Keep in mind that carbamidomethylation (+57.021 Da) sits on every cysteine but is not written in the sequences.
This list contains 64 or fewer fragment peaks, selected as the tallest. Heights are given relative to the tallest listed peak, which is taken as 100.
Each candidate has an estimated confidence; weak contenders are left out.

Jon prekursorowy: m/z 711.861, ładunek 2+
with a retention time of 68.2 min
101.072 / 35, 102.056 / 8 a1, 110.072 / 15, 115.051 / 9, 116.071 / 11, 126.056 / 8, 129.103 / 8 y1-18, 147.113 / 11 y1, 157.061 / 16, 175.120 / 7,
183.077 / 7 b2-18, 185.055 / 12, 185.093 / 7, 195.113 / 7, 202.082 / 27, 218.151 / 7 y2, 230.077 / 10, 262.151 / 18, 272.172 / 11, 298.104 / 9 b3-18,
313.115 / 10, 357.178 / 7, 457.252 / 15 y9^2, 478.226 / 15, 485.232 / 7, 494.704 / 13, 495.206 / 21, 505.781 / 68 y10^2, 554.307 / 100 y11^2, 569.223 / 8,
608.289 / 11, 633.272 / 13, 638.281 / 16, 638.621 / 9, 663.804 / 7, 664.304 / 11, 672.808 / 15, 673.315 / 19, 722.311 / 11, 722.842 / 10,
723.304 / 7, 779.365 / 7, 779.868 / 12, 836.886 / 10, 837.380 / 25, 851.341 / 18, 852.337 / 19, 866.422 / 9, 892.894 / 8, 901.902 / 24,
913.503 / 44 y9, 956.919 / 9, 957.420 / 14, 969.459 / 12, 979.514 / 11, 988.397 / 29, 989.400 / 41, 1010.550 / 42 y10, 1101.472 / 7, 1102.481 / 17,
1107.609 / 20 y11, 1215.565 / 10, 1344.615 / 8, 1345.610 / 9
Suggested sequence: EADPPPAGEEVIAK
Probability correct: 90%
Chemical formula: C62H99N15O23; Theoretical neutral mass: 1421.7038 Da; Protein match: C2 calcium dependent domain containing 2 (C2CD2, A0A8V0YBE3); Protein positions: 558-571

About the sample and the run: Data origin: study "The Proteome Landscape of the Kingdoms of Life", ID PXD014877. Cleaved with trypsin. Instrument and fragmentation method: Q Exactive, HCD.